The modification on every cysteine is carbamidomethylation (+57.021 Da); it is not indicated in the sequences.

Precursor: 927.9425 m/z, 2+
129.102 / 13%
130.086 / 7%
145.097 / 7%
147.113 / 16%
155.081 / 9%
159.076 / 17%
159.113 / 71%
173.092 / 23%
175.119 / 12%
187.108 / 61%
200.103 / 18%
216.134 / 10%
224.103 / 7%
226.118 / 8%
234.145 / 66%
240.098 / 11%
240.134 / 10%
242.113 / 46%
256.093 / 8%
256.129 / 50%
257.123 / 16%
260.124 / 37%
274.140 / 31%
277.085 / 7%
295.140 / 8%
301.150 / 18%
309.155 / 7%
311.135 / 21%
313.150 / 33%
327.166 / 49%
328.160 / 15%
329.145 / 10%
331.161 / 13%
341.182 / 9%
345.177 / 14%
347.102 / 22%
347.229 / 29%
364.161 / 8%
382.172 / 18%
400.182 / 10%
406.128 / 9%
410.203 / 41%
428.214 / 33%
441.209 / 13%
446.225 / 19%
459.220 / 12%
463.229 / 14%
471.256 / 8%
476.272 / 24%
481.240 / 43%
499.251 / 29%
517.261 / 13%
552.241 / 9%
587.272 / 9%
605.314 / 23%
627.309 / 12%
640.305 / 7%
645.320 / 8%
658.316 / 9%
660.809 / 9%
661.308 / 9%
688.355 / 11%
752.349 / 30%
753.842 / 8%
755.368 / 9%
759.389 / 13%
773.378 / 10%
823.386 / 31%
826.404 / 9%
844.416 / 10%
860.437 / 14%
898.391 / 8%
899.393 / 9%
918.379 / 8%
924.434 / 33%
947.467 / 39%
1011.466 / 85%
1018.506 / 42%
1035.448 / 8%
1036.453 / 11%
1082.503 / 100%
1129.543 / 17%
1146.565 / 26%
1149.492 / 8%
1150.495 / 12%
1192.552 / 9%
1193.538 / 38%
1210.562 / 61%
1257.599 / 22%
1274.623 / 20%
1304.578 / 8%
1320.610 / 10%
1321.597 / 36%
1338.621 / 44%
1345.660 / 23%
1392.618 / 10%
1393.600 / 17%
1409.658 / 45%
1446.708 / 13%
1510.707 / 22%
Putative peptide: SVSATAQQASTAM[Oxidation]EEISK
P(correct): 99%
Mods: oxidation on M13; Formula: C74H127N21O32S; Matched intensity: 76%; Backbone bonds with an ion: 16 of 17; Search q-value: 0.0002; From protein: Methyl-accepting chemotaxis sensory transducer (Cthe_3156, A3DK72); Protein positions: 125-142; Measured neutral mass: 1853.870 Da; Order not shown by the fragments: S1-V2
Peak labels: y1 147.113, y2 234.145, y3 347.229, y4 476.272, y5 605.314, y6 752.349, y7 823.386, y8 924.434, y9 1011.466, y10 1082.503, y11 1210.562, y12 1338.621, y13 1409.658, y14 1510.707, b2 187.108, b3 274.140, b4 345.177, b5 446.225, b6 517.261, b7 645.320, b8 773.378, b9 844.416, y1-H2O 129.102, y1-NH3 130.086, y2-H2O 216.134, y6-CH4SO 688.355, y7-CH4SO 759.389, y8-CH4SO 860.437, y9-CH4SO 947.467, y10-CH4SO 1018.506, y11-CH4SO 1146.565, y11-H2O 1192.552, y11-NH3 1193.538, y12-CH4SO 1274.623, y12-H2O 1320.610, y12-NH3 1321.597, y12-H2O++ 660.809, y13-CH4SO 1345.660, y13-NH3 1392.618, y14-CH4SO 1446.708, b3-H2O 256.129, b4-H2O 327.166, b5-H2O 428.214, b6-H2O 499.251, b7-H2O 627.309, b8-H2O 755.368, b9-H2O 826.404, a2 159.113, internal-AT-CO 145.097, internal-AT-H2O 155.081, internal-SA 159.076, internal-AT 173.092, internal-AQ 200.103, internal-SAT-H2O 242.113, internal-QQ 257.123, internal-SAT 260.124, internal-M[Oxidation]E 277.085, internal-TAQ 301.150, internal-AQQ 328.160, internal-SATA 331.161, internal-M[Oxidation]EE 406.128, y12-H2O++ 13C 661.308
Likely co-fragmented peptide: ACDIGWNHNTSEYER, 2+, precursor 926.39. Ions: y1 175.119, b3 347.102, y7 898.391, y8 1035.448, y9 1149.492

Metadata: Sample conditions: organism: SEM1b microbial consortium (Ruminiclostridium thermocellum, Coprothermobacter proteolyticus, Methanothermobacter thermautotrophicus and others); material: cells from culture; medium: spruce cellulose medium; time: 23 h. Proteins were subjected to digestion with trypsin. These are HCD spectra acquired on Q Exactive.